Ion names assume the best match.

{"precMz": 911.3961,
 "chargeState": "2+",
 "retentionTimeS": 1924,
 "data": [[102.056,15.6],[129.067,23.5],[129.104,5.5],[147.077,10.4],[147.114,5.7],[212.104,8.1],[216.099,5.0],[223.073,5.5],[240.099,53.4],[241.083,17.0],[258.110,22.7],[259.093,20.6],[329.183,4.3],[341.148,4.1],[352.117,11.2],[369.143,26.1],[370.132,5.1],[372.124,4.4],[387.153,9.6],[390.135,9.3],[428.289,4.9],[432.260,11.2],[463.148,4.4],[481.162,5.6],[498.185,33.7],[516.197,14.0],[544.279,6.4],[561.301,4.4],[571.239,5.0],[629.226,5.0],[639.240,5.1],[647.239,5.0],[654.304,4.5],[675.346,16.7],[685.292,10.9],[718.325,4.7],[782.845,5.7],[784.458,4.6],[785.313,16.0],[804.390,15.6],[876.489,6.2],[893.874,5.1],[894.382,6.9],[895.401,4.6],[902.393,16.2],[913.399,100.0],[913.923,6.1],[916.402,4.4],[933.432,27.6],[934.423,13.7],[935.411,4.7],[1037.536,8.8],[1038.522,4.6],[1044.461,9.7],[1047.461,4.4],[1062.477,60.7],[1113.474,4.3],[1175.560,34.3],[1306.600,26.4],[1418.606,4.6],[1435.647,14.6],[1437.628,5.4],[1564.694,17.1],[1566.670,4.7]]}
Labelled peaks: 147.11 -> y1, 432.26 -> y3, 561.30 -> y4, 675.35 -> y5, 804.39 -> y6, 933.43 -> y7, 1062.48 -> y8, 1175.56 -> y9, 1306.60 -> y10, 1435.65 -> y11, 718.33 -> y11(2+), 1564.69 -> y12, 782.85 -> y12(2+), 258.11 -> b2, 387.15 -> b3, 516.20 -> b4, 647.24 -> b5, 129.10 -> y1-18, 544.28 -> y4-17, 916.40 -> y7-17, 1044.46 -> y8-18, 1418.61 -> y11-17, 240.10 -> b2-18, 241.08 -> b2-17, 369.14 -> b3-18, 498.19 -> b4-18, 629.23 -> b5-18, 102.06 -> a1, 902.39 -> precursor-18(2+), 259.09 -> int EE, 372.12 -> int EEM-18, 390.14 -> int EEM
Putative IDs:
* EQEEMIEEENEREK [0.99]
Elemental formula: C72H116N20O33S | Bond coverage: 11 of 13 | Source protein: Mrs7p (MRS7, A0A1D8PCG9) | Residues: 425-438 | Stretches of unproven order: E1-Q2, R12-E13

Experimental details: Material from Candida albicans was analysed. Experimental condition: material: isolated mitochondria; extract: FASP trypsin digest. The digest was prepared with trypsin. Spectra were acquired by HCD fragmentation; the instrument was LTQ Orbitrap Elite.